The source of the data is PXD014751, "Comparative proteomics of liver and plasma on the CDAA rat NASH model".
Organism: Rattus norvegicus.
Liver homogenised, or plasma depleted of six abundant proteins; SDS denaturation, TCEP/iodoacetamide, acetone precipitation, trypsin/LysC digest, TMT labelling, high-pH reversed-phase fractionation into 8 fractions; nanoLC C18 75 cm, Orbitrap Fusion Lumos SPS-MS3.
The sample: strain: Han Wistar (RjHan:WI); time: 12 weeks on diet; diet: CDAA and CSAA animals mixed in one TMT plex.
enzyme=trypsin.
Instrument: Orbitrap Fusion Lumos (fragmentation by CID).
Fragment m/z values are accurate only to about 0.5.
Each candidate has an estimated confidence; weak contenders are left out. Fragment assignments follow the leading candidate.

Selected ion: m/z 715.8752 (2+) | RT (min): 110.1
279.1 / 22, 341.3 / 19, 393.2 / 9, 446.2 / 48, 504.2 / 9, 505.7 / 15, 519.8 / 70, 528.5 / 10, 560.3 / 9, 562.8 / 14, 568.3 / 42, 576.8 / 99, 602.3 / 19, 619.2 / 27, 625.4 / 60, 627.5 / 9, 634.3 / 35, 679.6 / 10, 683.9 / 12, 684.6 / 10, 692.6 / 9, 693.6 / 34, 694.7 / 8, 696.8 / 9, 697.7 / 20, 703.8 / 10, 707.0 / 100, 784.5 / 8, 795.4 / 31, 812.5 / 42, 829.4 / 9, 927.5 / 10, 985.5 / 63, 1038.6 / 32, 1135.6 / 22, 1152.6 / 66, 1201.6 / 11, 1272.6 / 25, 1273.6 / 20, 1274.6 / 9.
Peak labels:
  279.1 y2
  393.2 y3
  446.2 b2
  504.2 y4-H2O
  519.8 b7++
  576.8 b8++
  602.3 b3
  619.2 y5
  625.4 b9++
  707.0 precursor-H2O++
  784.5 a5
  795.4 b5-NH3
  812.5 b5
  829.4 y7
  985.5 y8
  1038.6 b7
  1135.6 b8-NH3
  1152.6 b8
First choice: [TMT6plex]-TDRPLPENPY [0.99]
Modifications: a TMT 6/10/11-plex tag on the N-terminus
Monoisotopic mass: 1429.7404 Da
Cleavages seen: 6 of 9
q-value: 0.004
Protein: NADH dehydrogenase [ubiquinone] 1 alpha subcomplex subunit 8 (Ndufa8, F7EXQ7)
Taxon: Rattus norvegicus
Neutral mass: 1429.736 Da
Cleavage: one end was not made by the enzyme
Order not fixed by the main ion series: T1-D2, P4-L5, P6-E7